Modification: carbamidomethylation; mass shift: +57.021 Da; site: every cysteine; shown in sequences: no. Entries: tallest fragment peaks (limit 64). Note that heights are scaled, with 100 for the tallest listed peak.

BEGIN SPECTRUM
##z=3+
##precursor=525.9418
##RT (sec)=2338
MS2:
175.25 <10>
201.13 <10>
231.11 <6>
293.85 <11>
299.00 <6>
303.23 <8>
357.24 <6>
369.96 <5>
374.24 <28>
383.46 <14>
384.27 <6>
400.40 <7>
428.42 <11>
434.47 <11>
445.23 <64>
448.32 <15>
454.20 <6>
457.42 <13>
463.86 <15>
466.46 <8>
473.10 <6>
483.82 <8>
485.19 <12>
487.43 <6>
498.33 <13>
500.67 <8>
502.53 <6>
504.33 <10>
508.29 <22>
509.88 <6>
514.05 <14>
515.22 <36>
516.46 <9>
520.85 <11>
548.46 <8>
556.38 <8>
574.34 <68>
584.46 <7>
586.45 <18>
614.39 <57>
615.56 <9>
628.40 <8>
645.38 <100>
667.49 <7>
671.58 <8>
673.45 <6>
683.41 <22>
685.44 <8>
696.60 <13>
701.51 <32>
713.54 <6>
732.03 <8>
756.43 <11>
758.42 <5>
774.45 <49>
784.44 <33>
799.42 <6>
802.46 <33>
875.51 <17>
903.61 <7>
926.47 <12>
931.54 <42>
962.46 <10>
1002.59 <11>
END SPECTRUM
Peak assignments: 175.25 y1 | 303.23 y2 | 374.24 y3 | 445.23 y4 | 574.34 y5 | 645.38 y6 | 774.45 y7 | 875.51 y8 | 962.46 y9 | 428.42 b4 | 515.22 b5 | 614.39 b6 | 802.46 b8 | 931.54 b9 | 466.46 b9^2+ | 1002.59 b10 | 556.38 y5-H2O | 756.43 y7-H2O | 498.33 b5-NH3 | 683.41 b7-H2O | 784.44 b8-H2O | 457.42 b9-H2O^2+ | 586.45 a6 | 701.51 b14^2+ or b7 | 615.56 b6 13C
Top candidate: SRLASVSTEAEAAQR
How sure: 99%
Close rivals: none close
Calculated monoisotopic mass: 1574.8012 Da
Precursor mass error: +1.5 ppm
Bond coverage: 11 of 14
From protein: Microtubule-associated protein (MAP2, A0A6J0SJ26)
Residues: 878-892

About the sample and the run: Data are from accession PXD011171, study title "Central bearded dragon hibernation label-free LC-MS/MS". Species sampled: Pogona vitticeps. Protein cleavage by trypsin. Instrument: Orbitrap Fusion Lumos. Fragment tolerance: 0.5 m/z.